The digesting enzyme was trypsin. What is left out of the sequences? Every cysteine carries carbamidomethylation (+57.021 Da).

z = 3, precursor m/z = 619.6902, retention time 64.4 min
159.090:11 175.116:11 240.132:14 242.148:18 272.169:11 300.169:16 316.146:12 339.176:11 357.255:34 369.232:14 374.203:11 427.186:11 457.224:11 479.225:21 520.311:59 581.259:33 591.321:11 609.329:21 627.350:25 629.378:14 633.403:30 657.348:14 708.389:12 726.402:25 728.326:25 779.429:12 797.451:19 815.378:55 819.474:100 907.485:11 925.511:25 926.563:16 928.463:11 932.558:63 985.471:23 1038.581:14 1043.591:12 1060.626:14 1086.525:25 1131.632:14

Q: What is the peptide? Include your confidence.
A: LQQVGTVAQLWIYPIK [high]

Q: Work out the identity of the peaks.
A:
mz,ion
159.09,imm. W
242.15,b2
300.17,int. LW
357.26,y3
520.31,y4
609.33,b6-H2O
627.35,b6
633.40,y5
726.40,b7
779.43,b8-H2O
797.45,b8
819.47,y6
907.49,b9-H2O
925.51,b9
932.56,y7
1038.58,b10
1043.59,y8-NH3
1060.63,y8

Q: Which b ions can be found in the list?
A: b2, b6, b7, b8, b9 and b10.

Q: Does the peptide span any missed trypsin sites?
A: Count: 0.

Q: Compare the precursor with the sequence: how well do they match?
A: The theoretical m/z is 619.6926, which gives an error of -3.9 ppm.